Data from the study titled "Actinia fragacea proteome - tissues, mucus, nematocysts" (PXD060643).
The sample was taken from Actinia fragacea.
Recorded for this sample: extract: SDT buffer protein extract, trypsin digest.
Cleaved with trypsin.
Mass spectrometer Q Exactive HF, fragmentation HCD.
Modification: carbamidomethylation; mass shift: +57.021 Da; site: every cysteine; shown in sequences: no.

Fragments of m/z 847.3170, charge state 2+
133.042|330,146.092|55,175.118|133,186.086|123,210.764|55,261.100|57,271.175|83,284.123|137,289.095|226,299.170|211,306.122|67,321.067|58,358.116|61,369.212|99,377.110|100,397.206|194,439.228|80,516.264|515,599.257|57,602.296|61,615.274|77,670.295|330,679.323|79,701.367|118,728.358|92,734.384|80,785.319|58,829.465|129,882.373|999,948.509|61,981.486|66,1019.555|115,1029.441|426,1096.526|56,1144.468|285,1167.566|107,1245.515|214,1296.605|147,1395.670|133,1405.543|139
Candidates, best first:
1) AGCCTDFPDACTYR - 99%
Modifications: only the fixed ones; Elemental formula: C68H100N20O25S3; Calculated mass: 1692.6331 Da; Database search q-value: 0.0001; Peptide ends: one end was not made by the enzyme; Order not fixed by the main ion series: A1-C3, T12-Y13
Labelled peaks:
ion	m/z
immonium C(cam)	133.042
y1	175.118
a3	261.100
internal-PDA	284.123
b3	289.095
internal-CC	321.067
internal-CTD	377.110
y3	439.228
y4	599.257
y5	670.295
y6	785.319
y7	882.373
y8	1029.441
y9	1144.468
y10	1245.515
y11	1405.543